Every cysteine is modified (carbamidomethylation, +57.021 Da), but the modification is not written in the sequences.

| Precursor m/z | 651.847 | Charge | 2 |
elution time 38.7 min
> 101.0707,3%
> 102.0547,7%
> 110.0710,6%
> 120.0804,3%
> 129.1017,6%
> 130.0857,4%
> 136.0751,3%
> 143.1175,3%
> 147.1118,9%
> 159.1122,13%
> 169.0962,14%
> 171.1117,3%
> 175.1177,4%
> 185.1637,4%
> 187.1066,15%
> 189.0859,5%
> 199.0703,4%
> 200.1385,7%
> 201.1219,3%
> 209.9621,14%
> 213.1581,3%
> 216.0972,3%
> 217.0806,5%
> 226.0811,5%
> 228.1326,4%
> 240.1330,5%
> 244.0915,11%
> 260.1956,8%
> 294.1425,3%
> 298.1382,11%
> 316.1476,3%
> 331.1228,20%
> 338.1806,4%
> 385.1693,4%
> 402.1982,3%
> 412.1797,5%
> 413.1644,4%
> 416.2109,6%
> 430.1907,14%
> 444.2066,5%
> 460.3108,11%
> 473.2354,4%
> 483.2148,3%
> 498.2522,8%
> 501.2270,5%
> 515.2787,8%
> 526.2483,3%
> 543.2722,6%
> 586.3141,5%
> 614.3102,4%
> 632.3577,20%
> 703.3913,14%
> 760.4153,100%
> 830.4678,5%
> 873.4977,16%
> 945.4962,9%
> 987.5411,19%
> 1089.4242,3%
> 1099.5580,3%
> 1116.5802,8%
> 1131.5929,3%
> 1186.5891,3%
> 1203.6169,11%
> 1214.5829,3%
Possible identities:
- VSENIGAGDSLLK: 99%
Calculated monoisotopic mass: 1301.6827 Da
Bond coverage: 10 of 12
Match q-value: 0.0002
Protein: Protein LZIC-like (LOC116291430, A0A6P8HHN3)
Measured neutral mass: 1301.679 Da
Residues whose order the peaks leave open: G8-D9, S10-L11
Assigned peaks: imm(E) (102.0547), y(1)-H2O (129.1017), y(1)-NH3 (130.0857), internal IG-CO (143.1175), y(1) (147.1118), a(2) (159.1122), b(2)-H2O (169.0962), internal IG (171.1117), b(2) (187.1066), internal SE-CO (189.0859), internal SE-H2O (199.0703), internal NI-CO (200.1385), internal SL (201.1219), internal EN-CO (216.0972), internal SE (217.0806), internal EN-H2O (226.0811), internal NI (228.1326), internal EN (244.0915), y(2) (260.1956), b(3)-H2O (298.1382), b(3) (316.1476), internal SEN (331.1228), a(4) (402.1982), b(4)-H2O (412.1797), b(4)-NH3 (413.1644), b(4) (430.1907), internal SENI (444.2066), y(4) (460.3108), a(5) (515.2787), b(5)-NH3 (526.2483), b(5) (543.2722), y(6) (632.3577), y(7) (703.3913), y(8) (760.4153), y(9) (873.4977), y(10) (987.5411), y(11)-NH3 (1099.5580), y(11) (1116.5802), y(12)-NH3 (1186.5891), y(12) (1203.6169)

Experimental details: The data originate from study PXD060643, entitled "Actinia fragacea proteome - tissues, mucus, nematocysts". The material is from Actinia fragacea. Sample details: extract: SDT buffer protein extract, trypsin digest. Digested with trypsin. The data come from Q Exactive HF.